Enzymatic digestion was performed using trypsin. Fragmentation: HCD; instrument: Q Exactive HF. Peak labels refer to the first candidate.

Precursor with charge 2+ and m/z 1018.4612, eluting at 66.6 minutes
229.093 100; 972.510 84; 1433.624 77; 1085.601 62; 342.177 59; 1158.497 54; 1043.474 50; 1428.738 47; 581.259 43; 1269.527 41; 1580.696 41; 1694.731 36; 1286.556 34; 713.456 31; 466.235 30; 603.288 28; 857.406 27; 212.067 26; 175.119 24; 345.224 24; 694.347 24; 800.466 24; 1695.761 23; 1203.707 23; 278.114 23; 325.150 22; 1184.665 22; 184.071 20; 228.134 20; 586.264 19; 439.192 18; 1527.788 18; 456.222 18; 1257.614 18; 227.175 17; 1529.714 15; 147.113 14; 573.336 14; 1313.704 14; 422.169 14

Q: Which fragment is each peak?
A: y1 147.113 | b2-NH3 212.067 | internal NL 228.134 | b2 229.093 | b3-NH3 325.150 | b3 342.177 | b4-NH3 439.192 | b4 456.222 | y4 466.235 | y5 581.259 | b5-NH3 586.264 | b5 603.288 | y6 694.347 | y7 857.406 | y9 1043.474 | y10 1158.497 | y11-NH3 1269.527 | y11 1286.556 | y12 1433.624 | y13 1580.696 | y14 1694.731

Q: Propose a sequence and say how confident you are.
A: NNLNFFQN[Deamidated]GEYIDSTMK, probability 99%

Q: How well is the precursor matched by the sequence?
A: The error is +4.2 ppm relative to the theoretical m/z of 1018.4569.

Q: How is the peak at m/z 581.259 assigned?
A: The peak at m/z 581.259 is assigned to y5, which represents the last 5 residues (DSTMK), charge 1+.